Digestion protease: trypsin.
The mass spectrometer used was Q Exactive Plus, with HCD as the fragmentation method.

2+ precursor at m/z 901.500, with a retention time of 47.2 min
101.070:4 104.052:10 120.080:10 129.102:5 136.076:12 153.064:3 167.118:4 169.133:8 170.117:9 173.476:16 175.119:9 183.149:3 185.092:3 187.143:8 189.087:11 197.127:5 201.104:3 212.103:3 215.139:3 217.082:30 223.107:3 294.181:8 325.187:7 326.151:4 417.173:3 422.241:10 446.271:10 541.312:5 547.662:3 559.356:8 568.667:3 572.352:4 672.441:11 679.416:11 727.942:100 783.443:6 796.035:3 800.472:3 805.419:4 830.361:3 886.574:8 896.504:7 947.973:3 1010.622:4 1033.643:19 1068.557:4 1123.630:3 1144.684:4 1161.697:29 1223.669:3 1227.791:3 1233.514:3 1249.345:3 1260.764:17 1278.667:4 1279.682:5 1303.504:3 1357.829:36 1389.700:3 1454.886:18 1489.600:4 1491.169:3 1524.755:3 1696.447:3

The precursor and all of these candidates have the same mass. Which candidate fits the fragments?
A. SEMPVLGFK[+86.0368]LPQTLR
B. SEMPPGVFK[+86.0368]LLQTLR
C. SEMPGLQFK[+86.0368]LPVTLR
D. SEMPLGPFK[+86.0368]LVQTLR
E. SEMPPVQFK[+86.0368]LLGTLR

E.

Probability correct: 0.90
Assignments: 727.942: y12^2+, 1357.829: y11, 217.082: b2, 1161.697: y9, 1033.643: y8, 1454.886: y12, 1260.764: y10, 672.441: y6, 679.416: y11^2+, 189.087: a2, 422.241: internal-PPVQ, 446.271: y4, 120.080: imm. F, 104.052: imm. M, 175.119: y1, 886.574: y7, 294.181: internal-PPV, 559.356: y5, 169.133: internal-PV-28, 187.143: internal-TL-28, 325.187: internal-PVQ, 783.443: internal-PPVQFK[+86.0368], 197.127: internal-PV, 572.352: y9-18^2+, 1144.684: y9-17, 101.070: imm. Q, 215.139: internal-TL